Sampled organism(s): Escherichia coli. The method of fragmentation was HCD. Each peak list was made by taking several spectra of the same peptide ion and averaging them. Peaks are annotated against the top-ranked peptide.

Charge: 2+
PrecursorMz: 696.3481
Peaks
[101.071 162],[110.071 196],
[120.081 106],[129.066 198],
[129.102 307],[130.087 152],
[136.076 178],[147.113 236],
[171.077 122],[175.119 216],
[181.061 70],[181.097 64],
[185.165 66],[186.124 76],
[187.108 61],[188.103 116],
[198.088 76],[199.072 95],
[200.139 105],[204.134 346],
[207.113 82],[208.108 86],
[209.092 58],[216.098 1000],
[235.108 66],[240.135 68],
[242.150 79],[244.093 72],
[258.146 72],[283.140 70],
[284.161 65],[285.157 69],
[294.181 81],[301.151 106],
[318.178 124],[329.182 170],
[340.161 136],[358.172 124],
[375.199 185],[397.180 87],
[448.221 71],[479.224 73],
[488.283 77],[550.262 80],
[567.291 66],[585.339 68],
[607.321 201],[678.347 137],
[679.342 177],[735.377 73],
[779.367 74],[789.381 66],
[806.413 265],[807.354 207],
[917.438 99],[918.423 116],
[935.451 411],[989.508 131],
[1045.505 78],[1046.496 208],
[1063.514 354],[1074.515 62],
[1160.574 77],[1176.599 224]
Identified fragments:
147.113  y1 +K
204.134  y2 +G
318.178  y3 +N
375.199  y4 +G
488.283  y5 +L
585.339  y6 +P
935.451  y9 +E(+21.98)AQ
1063.514  y10 +Q
1176.599  y11 +L
216.098  b2 +TN
329.182  b3 +L
807.354  b7
1074.515  b10 +PLG
129.102  y1-H2O
130.087  y1-NH3
186.124  y2-H2O
187.108  y2-NH3
301.151  y3-NH3
358.172  y4-NH3
917.438  y9-H2O
918.423  y9-NH3
1045.505  y10-H2O
1046.496  y10-NH3
198.088  b2-H2O
199.072  b2-NH3
188.103  a2
779.367  a7
242.150  internal-LQ
285.157  internal-LGN
101.071  immonium Q
Ranking:
- TNLQEAQPLGNGK, carrying a sodium ion in place of a proton (+21.982 Da) at an undetermined site - 0.99
Source protein: Outer membrane porin F (ompF, P02931)
Organism: Escherichia coli